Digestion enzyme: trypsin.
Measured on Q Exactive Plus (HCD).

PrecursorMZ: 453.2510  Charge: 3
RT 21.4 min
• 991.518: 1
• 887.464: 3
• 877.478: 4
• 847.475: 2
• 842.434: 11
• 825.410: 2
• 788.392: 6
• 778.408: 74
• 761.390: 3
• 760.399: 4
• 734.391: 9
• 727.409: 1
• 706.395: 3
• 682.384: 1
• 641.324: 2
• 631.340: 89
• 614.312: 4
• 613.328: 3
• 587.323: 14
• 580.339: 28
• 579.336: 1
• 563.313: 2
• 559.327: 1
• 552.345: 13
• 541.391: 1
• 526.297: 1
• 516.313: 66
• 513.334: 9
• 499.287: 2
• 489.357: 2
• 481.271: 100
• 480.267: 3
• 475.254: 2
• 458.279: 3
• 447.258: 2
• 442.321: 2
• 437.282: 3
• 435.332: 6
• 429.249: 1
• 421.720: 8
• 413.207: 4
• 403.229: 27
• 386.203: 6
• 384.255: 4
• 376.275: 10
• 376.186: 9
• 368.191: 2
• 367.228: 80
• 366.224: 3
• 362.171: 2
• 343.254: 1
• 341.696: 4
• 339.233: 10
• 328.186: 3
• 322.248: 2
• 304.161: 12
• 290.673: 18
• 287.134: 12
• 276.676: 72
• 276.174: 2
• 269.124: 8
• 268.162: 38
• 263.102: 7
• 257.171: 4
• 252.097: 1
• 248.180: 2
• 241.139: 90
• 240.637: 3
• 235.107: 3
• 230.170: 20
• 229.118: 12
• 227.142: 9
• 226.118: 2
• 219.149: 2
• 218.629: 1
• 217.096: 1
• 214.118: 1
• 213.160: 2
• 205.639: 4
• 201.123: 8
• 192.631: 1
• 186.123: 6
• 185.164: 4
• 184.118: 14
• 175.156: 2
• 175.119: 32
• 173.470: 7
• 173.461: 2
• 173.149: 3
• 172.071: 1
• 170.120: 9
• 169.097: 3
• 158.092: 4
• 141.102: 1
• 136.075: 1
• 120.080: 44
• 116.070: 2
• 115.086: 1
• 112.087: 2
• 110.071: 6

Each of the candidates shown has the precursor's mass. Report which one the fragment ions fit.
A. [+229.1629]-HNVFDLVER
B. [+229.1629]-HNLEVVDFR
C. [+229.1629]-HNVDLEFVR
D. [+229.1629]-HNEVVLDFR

A, sequence [+229.1629]-HNVFDLVER.

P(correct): 99%
Matched peaks: {"imm H": 110.07, "imm R-NH3": 112.09, "imm F": 120.08, "y_1-NH3": 158.09, "y_1": 175.12, "b_1^2": 184.12, "internal LV-CO": 185.16, "internal NV-CO": 186.12, "internal DL-CO": 201.12, "internal LV": 213.16, "internal NV": 214.12, "internal DL": 229.12, "cleaved tag": 230.17, "internal FD-CO": 235.11, "b_2^2": 241.14, "internal FD": 263.10, "y_2-NH3": 287.13, "b_3^2": 290.67, "y_2": 304.16, "internal DLV": 328.19, "a_1": 339.23, "internal VFD": 362.17, "b_1": 367.23, "internal FDL": 376.19, "y_3-NH3": 386.20, "y_3": 403.23, "b_5-NH3^2": 413.21, "b_5^2": 421.72, "internal VFDL": 475.25, "b_2": 481.27, "y_4-NH3": 499.29, "y_4": 516.31, "a_3": 552.35, "b_3-NH3": 563.31, "b_3": 580.34, "y_5-H2O": 613.33, "y_5-NH3": 614.31, "y_5": 631.34, "b_4": 727.41, "y_6-H2O": 760.40, "y_6": 778.41, "b_5-NH3": 825.41, "b_5": 842.43, "y_7": 877.48, "y_8": 991.52}